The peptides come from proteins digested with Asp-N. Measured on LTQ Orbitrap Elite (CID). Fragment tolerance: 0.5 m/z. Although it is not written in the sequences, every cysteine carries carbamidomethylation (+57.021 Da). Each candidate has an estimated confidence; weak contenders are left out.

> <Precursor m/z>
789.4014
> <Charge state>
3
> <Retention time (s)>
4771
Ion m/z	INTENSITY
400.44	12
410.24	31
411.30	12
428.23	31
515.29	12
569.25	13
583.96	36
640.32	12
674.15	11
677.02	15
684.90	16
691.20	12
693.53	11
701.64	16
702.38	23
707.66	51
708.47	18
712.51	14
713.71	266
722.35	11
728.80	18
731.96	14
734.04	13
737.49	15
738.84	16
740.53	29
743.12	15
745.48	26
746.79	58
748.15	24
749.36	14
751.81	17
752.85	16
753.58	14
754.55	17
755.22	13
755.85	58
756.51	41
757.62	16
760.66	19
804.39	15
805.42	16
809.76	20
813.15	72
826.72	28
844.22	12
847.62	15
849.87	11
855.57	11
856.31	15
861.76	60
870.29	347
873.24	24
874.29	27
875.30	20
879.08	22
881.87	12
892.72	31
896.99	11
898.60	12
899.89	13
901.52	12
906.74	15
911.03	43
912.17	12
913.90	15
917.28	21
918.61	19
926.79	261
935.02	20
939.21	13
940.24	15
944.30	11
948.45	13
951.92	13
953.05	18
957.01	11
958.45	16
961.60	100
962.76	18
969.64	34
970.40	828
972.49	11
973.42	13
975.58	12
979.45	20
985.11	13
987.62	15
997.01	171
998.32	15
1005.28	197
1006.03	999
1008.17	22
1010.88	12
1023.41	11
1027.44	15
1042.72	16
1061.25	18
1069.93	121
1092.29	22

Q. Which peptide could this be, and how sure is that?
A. [+42.0106]-SVKASINNSQEAVSRIAFRCS
Assignment confidence: 99%

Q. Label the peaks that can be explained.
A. y17++ 970.40, y15++ 870.29, y19+++ 713.71, y16++ 926.79, y18++ 1005.28, y19++ 1069.93, y14++ 813.15, y13++ 755.85, y10++ 583.96, b4 428.23, b4-H2O 410.24, y8-NH3 979.45

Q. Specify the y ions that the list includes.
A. y10, y13, y14, y15, y16, y17, y18 and y19.